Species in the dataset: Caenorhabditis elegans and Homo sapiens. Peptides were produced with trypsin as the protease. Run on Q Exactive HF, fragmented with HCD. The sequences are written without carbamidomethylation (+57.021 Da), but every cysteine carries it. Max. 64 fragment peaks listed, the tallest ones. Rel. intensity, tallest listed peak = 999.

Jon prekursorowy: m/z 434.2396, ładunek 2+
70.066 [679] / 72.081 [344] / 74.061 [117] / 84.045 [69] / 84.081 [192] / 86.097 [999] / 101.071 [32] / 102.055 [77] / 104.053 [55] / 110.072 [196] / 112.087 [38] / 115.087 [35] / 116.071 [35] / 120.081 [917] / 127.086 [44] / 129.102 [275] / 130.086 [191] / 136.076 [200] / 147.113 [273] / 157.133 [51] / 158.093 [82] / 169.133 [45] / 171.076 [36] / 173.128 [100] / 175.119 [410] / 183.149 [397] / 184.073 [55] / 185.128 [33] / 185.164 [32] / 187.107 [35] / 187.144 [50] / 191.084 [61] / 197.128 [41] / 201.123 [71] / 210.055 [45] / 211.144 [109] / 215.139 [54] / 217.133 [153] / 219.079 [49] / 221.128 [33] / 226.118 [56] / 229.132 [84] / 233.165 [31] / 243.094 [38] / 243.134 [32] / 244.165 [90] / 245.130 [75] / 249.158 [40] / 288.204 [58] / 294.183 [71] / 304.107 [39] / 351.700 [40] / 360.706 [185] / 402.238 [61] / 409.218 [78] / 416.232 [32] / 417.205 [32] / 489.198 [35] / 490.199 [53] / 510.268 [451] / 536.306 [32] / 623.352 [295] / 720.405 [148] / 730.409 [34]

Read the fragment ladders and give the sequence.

Precursor: m/z 434.2396; charge: 2+; neutral mass: 866.465 Da.

y ions read from the C-terminal end; the starting point is water plus a proton (19.018):
y1 175.119: +156.101 = R
y3 409.218: +234.099 = a gap that may be A + Y, or F + S, or H + P (this step gives no order)
y4 510.268: +101.050 = T
y5 623.352: +113.084 = L/I
y6 720.405: +97.053 = P
From the last y ion up to MH+: 147.07 = F

What the steps support is FPLT[234.099]R; they leave the rest open. Mass does not tell L from I, so L stands for either.

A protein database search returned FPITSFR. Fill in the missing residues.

SF weighs 234.100, for the gap of 234.099.
Total: 866.465 Da calculated, 866.465 Da from the precursor.

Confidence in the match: 90%
Other candidates: FPLTSFR, probability 5%
Explained peaks (best match):
  175.119 y1
  409.218 y3
  510.268 y4
  623.352 y5
  720.405 y6
  360.706 y6^2
  245.130 b2
  158.093 y1-17
  351.700 y6-18^2
  217.133 a2
  183.149 internal-PI-28
  187.144 internal-IT-28
  197.128 internal-IT-18
  211.144 internal-PI
  215.139 internal-IT
  70.066 immonium P
  74.061 immonium T
  86.097 immonium L/I
  112.087 immonium R-17
  120.081 immonium F